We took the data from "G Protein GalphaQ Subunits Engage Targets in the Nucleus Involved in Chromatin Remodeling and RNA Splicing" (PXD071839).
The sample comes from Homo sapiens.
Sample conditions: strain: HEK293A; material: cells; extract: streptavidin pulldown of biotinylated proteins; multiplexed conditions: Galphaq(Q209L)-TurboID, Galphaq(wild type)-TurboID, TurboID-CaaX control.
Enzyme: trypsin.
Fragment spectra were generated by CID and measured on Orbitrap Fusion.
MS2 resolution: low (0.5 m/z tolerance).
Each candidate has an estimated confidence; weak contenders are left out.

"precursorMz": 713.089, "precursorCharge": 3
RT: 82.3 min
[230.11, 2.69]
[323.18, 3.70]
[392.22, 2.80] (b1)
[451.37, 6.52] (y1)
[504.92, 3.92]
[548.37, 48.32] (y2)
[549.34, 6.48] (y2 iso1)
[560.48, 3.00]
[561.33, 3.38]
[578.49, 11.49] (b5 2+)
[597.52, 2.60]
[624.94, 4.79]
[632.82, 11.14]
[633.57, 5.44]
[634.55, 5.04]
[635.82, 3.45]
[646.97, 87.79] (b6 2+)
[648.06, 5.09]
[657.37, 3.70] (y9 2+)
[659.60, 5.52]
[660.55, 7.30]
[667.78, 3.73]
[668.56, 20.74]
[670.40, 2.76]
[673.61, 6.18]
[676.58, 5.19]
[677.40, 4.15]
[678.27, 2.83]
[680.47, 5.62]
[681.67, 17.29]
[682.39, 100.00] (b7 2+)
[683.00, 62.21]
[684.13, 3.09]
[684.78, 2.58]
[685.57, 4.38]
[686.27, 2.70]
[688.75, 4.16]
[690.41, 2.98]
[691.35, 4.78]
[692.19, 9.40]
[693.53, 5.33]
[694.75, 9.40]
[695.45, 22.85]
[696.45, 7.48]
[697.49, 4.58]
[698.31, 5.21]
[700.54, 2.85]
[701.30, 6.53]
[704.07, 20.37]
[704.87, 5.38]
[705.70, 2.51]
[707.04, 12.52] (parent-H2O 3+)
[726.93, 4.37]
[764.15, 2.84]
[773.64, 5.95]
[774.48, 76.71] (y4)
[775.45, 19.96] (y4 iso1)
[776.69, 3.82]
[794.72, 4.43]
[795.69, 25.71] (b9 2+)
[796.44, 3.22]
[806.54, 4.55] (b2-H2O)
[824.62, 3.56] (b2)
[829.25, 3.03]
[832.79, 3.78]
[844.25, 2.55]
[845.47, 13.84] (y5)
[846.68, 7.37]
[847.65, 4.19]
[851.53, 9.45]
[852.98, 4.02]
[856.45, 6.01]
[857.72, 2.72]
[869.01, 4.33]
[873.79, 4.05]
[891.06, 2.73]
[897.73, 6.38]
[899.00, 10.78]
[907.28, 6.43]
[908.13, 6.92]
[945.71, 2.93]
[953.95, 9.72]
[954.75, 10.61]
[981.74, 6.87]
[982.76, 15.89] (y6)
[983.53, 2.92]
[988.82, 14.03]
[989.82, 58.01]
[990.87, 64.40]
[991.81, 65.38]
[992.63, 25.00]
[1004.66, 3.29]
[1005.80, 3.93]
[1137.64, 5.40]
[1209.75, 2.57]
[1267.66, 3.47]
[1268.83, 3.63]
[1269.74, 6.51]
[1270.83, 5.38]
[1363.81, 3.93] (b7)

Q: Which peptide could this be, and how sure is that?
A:
#1 (tmtpro)-SK(tmtpro)PSFHAPEPK(tmtpro) | confident, 99%

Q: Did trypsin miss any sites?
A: None were missed.

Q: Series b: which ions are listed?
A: b1, b2, b5, b6, b7 and b9.